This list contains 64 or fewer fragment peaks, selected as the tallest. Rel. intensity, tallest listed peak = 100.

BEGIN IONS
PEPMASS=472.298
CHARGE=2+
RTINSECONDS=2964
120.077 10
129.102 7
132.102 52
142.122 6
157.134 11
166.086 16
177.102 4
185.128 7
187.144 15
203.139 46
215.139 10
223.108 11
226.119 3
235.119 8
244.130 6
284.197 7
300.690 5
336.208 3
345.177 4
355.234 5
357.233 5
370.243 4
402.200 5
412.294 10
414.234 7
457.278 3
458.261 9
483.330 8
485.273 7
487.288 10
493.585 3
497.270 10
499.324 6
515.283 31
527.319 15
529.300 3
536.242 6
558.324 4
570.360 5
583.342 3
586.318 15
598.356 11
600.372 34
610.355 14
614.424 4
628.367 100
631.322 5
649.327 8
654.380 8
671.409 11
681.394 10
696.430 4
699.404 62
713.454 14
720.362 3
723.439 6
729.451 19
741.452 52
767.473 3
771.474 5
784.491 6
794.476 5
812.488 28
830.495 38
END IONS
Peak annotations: {"y1": 132.10, "y2": 203.14, "y6": 614.42, "y7": 729.45, "y8": 830.50, "b2": 215.14, "b4": 458.26, "b5": 515.28, "b6": 628.37, "b7": 741.45, "b8": 812.49, "y2-H2O": 185.13, "b5-H2O": 497.27, "b6-H2O": 610.36, "b7-H2O": 723.44, "b8-H2O": 794.48, "a2": 187.14, "a5": 487.29, "a6": 600.37, "a7": 713.45, "a8": 784.49, "internal DK": 244.13, "internal GII": 284.20, "internal TDK": 345.18, "internal GIIA": 355.23, "internal TDKG": 402.20, "internal KGII": 412.29, "internal DKGI": 414.23}
Putative peptide: ITDKGIIAL 99%
PTMs: none; Formula: C43H78N10O13; Intensity explained: 65%; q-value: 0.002; Protein: ATP synthase subunit s, mitochondrial (DMAC2L, Q99766); Protein positions: 151-159; Protein's organism: Homo sapiens; Observed mass: 942.581 Da

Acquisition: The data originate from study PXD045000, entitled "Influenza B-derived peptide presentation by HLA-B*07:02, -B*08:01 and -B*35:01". organism=Homo sapiens. Which protease was used? None; the peptides were measured undigested. Which instrument? Q Exactive.